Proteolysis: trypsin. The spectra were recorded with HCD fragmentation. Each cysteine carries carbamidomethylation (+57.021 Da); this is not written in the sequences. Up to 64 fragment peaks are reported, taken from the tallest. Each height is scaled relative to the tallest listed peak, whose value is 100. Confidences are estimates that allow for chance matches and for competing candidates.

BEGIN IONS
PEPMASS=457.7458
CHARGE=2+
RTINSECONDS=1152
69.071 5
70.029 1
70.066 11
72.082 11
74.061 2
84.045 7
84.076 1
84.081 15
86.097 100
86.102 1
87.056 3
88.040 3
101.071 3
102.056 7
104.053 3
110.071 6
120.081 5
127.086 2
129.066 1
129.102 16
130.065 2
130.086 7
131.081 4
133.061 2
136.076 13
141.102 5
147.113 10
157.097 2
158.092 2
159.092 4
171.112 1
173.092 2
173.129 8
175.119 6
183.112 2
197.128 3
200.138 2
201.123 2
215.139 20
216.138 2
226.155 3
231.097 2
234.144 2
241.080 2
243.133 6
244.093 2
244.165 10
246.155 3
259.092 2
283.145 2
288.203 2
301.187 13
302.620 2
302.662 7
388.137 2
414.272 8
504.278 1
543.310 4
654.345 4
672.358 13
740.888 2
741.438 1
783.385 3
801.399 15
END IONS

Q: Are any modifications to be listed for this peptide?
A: None to report.

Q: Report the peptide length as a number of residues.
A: A total of 8 residues.

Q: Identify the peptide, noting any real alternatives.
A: IEEELGPK, probability 0.99

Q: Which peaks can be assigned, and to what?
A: y1 = 147.113 | y2 = 244.165 | y3 = 301.187 | y4 = 414.272 | y5 = 543.310 | y6 = 672.358 | y7 = 801.399 | b2 = 243.133 | y1-H2O = 129.102 | y1-NH3 = 130.086 | y2-H2O = 226.155 | y6-H2O = 654.345 | y7-H2O = 783.385 | a2 = 215.139 | LG internal = 171.112 | EE-CO internal = 231.097 | EE-H2O internal = 241.080 | EE internal = 259.092 | EEE internal = 388.137 | imm P = 70.066 | imm E-H2O = 84.045 | imm K-NH3 = 84.081 | imm L/I = 86.097 | imm E = 102.056

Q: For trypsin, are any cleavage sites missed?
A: No site was missed.

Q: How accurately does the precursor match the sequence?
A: The deviation from the calculated m/z of 457.7451 is +1.5 ppm.

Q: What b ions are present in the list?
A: b2.